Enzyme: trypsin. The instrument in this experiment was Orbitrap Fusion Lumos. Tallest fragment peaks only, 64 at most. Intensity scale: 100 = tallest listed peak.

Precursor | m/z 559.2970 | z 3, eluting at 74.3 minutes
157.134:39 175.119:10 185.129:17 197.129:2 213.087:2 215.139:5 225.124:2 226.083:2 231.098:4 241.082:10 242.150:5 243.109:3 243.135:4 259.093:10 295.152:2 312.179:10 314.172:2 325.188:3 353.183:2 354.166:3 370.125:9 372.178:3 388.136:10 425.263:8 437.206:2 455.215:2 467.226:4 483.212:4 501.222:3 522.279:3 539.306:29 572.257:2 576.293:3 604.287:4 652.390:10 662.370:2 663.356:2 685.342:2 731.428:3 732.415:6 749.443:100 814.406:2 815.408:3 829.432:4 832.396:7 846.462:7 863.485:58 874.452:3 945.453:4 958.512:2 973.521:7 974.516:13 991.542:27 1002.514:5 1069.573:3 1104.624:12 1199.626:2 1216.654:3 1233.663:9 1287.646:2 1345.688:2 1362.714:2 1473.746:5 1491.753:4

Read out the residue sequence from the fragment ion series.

A precursor at m/z 559.2970 with charge 3+ means a neutral mass of 1674.869 Da.

Reading from the C-terminal end, the y series starts at water plus a proton (19.018):
y1 175.119: +156.101 = R
y2 312.179: +137.060 = H
y3 425.263: +113.084 = L/I
y4 539.306: +114.043 = N
y5 652.390: +113.084 = L/I
y6 749.443: +97.053 = P
y7 863.485: +114.042 = N
y8 991.542: +128.057 = Q
y9 1104.624: +113.082 = L/I
y10 1233.663: +129.039 = E
y11 1362.714: +129.051 = E
y12 1491.753: +129.039 = E
Subtracting the last y ion from MH+: 184.12 = a gap that may be A + L/I (this step gives no order)

b ions: N-terminus first, starting mass one proton (1.007):
b2 185.129: +184.122 = a gap that may be A + L/I (this step gives no order)
b3 314.172: +129.043 = E
b5 572.257: +258.085 = possibly E + E
b6 685.342: +113.085 = L/I

These singly charged ions give only part of the sequence: [184.122]EEELQNPLNLHR. Any L could be I.

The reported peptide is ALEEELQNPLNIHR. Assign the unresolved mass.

The gap of 184.122 is AL, calculated 184.121.
Calculated mass 1674.869 Da; observed 1674.869 Da.

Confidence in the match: 0.99
Fragment annotation:
* 157.134 = a_2
* 175.119 = y_1
* 185.129 = b_2
* 215.139 = internal LE-CO
* 225.124 = internal LE-H2O
* 231.098 = internal EE-CO
* 241.082 = internal EE-H2O
* 242.150 = internal LQ
* 243.109 = internal QN
* 243.135 = internal LE
* 259.093 = internal EE
* 295.152 = y_2-NH3
* 312.179 = y_2
* 314.172 = b_3
* 325.188 = internal NPL
* 354.166 = internal LEE-H2O
* 370.125 = internal EEE-H2O
* 372.178 = internal LEE
* 388.136 = internal EEE
* 425.263 = y_3
* 501.222 = internal LEEE
* 522.279 = y_4-NH3
* 539.306 = y_4
* 572.257 = b_5
* 652.390 = y_5
* 685.342 = b_6
* 732.415 = y_6-NH3
* 749.443 = y_6
* 846.462 = y_7-NH3
* 863.485 = y_7
* 974.516 = y_8-NH3
* 991.542 = y_8
* 1104.624 = y_9
* 1216.654 = y_10-NH3
* 1233.663 = y_10
* 1345.688 = y_11-NH3
* 1362.714 = y_11
* 1473.746 = y_12-H2O
* 1491.753 = y_12